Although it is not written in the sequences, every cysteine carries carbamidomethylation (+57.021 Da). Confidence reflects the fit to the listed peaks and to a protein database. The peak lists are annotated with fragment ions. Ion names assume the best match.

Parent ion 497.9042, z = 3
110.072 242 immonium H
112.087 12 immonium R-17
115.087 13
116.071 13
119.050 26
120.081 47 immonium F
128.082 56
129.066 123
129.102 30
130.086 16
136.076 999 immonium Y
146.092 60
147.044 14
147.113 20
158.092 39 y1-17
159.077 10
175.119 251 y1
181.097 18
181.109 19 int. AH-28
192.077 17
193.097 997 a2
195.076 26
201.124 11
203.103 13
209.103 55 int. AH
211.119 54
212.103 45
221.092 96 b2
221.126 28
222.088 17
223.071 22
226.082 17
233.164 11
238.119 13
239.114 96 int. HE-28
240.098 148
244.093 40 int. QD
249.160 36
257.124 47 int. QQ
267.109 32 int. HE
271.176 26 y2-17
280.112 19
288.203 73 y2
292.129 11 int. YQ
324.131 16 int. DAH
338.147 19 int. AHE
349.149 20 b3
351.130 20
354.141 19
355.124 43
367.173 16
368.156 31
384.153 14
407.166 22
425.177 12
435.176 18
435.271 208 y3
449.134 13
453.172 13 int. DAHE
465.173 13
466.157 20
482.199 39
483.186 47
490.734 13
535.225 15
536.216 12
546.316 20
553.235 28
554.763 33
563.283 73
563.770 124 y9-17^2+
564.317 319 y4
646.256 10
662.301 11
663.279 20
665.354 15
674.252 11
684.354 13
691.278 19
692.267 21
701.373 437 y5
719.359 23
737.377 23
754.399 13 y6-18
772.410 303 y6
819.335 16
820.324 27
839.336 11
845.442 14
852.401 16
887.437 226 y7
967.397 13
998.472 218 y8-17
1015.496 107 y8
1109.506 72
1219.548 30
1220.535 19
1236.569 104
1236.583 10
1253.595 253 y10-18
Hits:
1. GYQQQDAHEFLR - 99%
Precursor mass error: +0.4 ppm
Share of listed intensity explained: 74%
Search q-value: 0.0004
Neutral mass: 1490.691 Da
Order not shown by the fragments: G1-Y2

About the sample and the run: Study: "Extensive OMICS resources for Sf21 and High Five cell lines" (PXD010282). The study's record names Spodoptera frugiperda and Trichoplusia ni. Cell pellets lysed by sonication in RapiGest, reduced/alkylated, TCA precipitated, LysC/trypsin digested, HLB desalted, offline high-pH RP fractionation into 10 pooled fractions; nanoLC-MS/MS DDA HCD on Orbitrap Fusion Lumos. Experimental condition: strain: Sf21; material: cells; extract: tryptic peptides, high pH reversed-phase prefractionated; method: MaxQuant Andromeda peak list, HCD FTMS. The digestion used trypsin. Fragment m/z values are singly charged equivalents where a charge could be assigned, and as recorded otherwise.